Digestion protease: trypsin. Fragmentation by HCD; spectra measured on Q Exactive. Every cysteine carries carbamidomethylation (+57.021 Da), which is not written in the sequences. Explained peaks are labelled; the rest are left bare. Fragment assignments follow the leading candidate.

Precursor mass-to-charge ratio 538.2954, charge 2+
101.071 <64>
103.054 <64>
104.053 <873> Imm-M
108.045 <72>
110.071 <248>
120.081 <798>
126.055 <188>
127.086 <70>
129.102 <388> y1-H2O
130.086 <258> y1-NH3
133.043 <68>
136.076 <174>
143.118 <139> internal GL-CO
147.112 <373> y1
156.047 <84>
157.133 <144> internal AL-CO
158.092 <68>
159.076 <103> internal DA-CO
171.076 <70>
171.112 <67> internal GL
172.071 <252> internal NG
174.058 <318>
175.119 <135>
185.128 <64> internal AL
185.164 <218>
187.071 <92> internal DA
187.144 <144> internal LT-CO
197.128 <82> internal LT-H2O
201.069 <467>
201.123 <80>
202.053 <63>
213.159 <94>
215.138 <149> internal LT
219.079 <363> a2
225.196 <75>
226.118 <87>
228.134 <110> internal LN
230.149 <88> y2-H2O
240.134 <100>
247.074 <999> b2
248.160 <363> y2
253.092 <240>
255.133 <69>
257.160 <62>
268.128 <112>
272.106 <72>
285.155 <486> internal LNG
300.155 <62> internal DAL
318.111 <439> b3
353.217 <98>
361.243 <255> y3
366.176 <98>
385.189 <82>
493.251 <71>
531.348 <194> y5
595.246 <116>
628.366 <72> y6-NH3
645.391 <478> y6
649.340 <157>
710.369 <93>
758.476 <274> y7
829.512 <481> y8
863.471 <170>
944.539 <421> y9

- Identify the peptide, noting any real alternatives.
  MDALNGLLTK
Confidence: firm

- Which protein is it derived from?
  cytochrome-c oxidase (cox2, Q8HN46), residues 175 to 184.

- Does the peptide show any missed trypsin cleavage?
  None present.